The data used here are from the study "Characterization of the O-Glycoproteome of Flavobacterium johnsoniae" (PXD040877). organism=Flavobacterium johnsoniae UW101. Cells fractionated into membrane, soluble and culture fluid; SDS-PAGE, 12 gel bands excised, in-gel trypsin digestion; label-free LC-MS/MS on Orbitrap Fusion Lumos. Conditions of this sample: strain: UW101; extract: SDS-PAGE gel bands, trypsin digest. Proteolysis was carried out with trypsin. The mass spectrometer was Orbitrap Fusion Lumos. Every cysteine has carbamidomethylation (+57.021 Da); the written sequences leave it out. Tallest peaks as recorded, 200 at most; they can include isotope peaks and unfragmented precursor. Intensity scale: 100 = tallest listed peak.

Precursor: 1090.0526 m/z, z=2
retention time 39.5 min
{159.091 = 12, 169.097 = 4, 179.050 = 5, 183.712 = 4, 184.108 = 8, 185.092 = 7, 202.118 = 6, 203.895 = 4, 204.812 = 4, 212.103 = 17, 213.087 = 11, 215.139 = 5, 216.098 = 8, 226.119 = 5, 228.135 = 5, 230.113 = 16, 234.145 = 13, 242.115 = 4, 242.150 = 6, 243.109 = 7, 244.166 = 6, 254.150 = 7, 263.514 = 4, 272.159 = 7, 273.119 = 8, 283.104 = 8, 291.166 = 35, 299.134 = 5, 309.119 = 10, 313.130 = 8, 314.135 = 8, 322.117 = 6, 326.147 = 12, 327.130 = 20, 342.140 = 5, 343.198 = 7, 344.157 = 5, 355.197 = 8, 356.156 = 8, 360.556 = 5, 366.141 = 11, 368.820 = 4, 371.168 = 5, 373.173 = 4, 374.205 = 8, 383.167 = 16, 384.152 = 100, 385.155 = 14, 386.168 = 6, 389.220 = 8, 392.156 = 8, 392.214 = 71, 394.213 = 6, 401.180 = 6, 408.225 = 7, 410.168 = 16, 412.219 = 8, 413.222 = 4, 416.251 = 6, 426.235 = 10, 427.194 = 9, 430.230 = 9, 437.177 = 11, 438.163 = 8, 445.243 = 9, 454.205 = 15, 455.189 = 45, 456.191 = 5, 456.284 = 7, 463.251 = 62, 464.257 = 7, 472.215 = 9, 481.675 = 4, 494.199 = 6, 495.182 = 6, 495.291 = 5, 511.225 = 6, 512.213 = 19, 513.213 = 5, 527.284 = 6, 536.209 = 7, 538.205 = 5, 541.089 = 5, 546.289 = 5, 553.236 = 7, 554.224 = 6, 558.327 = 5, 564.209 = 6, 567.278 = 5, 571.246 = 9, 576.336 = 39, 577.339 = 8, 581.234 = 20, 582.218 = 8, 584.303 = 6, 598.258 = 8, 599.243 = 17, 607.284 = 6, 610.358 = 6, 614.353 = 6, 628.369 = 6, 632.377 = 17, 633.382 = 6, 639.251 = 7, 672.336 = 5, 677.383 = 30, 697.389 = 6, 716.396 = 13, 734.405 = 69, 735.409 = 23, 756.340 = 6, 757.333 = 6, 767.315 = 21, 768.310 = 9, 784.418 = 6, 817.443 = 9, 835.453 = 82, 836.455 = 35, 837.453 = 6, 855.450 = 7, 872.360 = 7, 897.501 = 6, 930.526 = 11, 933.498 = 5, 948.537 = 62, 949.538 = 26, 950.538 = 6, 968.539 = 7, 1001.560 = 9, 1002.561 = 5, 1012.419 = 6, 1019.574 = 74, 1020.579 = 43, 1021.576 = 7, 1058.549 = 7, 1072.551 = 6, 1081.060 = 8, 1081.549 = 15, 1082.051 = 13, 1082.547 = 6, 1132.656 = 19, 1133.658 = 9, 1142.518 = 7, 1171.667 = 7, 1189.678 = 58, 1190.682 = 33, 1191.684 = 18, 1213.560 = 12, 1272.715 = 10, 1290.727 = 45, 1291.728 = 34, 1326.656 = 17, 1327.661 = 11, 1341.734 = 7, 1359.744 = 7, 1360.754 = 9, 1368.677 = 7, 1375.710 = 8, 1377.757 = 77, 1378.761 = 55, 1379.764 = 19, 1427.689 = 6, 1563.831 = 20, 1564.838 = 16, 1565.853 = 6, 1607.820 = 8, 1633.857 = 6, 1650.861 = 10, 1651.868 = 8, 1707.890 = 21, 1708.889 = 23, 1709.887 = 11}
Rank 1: QTNGAGSWSTGLALTGTLATGSK (0.99)
Mods: none | Calculated monoisotopic mass: 2178.0917 Da | Precursor error: -0.5 ppm | Explained intensity: 74% | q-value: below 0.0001 | Source protein: Endonuclease I (Fjoh_4723, A5FAQ0) | Residues: 407-429 | Organism: Flavobacterium johnsoniae | Neutral mass: 2178.091 Da | Residues the ladder does not order: Q1-T2, S22-K23
Ion assignments: 234.145 -> y2, 291.166 -> y3, 392.214 -> y4, 463.251 -> y5, 576.336 -> y6, 677.383 -> y7, 734.405 -> y8, 835.453 -> y9, 948.537 -> y10, 1019.574 -> y11, 1132.656 -> y12, 1189.678 -> y13, 1290.727 -> y14, 1377.757 -> y15, 1563.831 -> y16, 1650.861 -> y17, 1707.890 -> y18, 230.113 -> b2, 344.157 -> b3, 401.180 -> b4, 472.215 -> b5, 374.205 -> y4-H2O, 445.243 -> y5-H2O, 558.327 -> y6-H2O, 716.396 -> y8-H2O, 817.443 -> y9-H2O, 930.526 -> y10-H2O, 1001.560 -> y11-H2O, 1171.667 -> y13-H2O, 1272.715 -> y14-H2O, 1359.744 -> y15-H2O, 1633.857 -> y17-NH3, 212.103 -> b2-H2O, 213.087 -> b2-NH3, 326.147 -> b3-H2O, 327.130 -> b3-NH3, 383.167 -> b4-H2O, 384.152 -> b4-NH3, 454.205 -> b5-H2O, 455.189 -> b5-NH3, 511.225 -> b6-H2O, 512.213 -> b6-NH3, 598.258 -> b7-H2O, 599.243 -> b7-NH3, 872.360 -> b9-NH3, 1142.518 -> b12-H2O, 1213.560 -> b13-H2O, 1427.689 -> b15-H2O, 202.118 -> a2, 1081.549 -> p-NH3++, 215.139 -> int(LT), 216.098 -> int(TN), 242.150 -> int(GLA), 243.109 -> int(NGA), 254.150 -> int(TGL-H2O), 272.159 -> int(TGL), 273.119 -> int(TNG), 343.198 -> int(TGLA), 159.091 -> immonium W, 385.155 -> b4-NH3 iso1, 456.191 -> b5-NH3 iso1, 464.257 -> y5 iso1, 513.213 -> b6-NH3 iso1, 577.339 -> y6 iso1, 735.409 -> y8 iso1, 836.455 -> y9 iso1, 837.453 -> y9 iso2, 949.538 -> y10 iso1, 950.538 -> y10 iso2, 1002.561 -> y11-H2O iso1, 1020.579 -> y11 iso1, 1021.576 -> y11 iso2, 1082.051 -> p-NH3++ iso1, 1082.547 -> p-NH3++ iso2, 1133.658 -> y12 iso1, 1190.682 -> y13 iso1, 1191.684 -> y13 iso2, 1291.728 -> y14 iso1, 1360.754 -> y15-H2O iso1, 1378.761 -> y15 iso1, 1379.764 -> y15 iso2, 1564.838 -> y16 iso1, 1565.853 -> y16 iso2, 1651.868 -> y17 iso1, 1708.889 -> y18 iso1, 1709.887 -> y18 iso2